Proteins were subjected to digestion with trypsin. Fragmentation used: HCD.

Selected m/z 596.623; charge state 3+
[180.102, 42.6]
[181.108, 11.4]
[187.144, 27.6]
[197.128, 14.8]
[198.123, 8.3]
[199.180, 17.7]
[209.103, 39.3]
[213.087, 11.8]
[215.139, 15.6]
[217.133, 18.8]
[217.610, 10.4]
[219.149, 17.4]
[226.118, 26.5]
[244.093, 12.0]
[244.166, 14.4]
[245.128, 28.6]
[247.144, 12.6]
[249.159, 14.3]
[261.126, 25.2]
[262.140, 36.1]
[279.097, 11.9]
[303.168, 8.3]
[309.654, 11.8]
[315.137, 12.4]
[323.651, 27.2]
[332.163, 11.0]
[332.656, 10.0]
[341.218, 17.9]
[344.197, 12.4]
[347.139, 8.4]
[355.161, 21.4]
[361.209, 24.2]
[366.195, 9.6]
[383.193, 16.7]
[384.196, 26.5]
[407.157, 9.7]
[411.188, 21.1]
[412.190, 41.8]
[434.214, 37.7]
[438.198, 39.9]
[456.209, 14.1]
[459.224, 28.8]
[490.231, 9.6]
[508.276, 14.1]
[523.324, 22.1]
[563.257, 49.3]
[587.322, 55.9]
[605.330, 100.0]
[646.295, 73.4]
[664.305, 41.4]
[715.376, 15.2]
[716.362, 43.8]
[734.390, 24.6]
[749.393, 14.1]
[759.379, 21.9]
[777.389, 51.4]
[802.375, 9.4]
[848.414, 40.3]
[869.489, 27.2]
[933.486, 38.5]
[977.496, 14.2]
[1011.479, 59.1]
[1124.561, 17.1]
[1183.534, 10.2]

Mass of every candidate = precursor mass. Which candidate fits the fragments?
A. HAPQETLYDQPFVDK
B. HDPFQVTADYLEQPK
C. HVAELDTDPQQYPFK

HAPQETLYDQPFVDK, option A.

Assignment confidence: secure, 99%
Assigned peaks: 181.108 (y3 2+), 187.144 (internal TL-CO), 197.128 (internal TL-H2O), 198.123 (internal PQ-CO), 209.103 (b2), 215.139 (internal TL), 217.133 (internal PF-CO), 217.610 (b4 2+), 219.149 (internal FV-CO), 226.118 (internal PQ), 244.093 (internal DQ), 245.128 (internal PF), 247.144 (internal FV), 262.140 (y2), 279.097 (internal YD), 303.168 (y5 2+), 323.651 (b6-H2O 2+), 332.656 (b6 2+), 344.197 (internal PFV), 355.161 (internal PQE), 361.209 (y3), 407.157 (internal YDQ), 434.214 (b4), 456.209 (internal PQET), 459.224 (internal PFVD), 508.276 (y4), 563.257 (b5), 587.322 (y5-H2O), 605.330 (y5), 646.295 (b6-H2O), 664.305 (b6), 715.376 (y6-H2O), 716.362 (y6-NH3), 749.393 (a7), 759.379 (b7-H2O), 777.389 (b7), 848.414 (y7), 1011.479 (y8), 1124.561 (y9), 1183.534 (b10)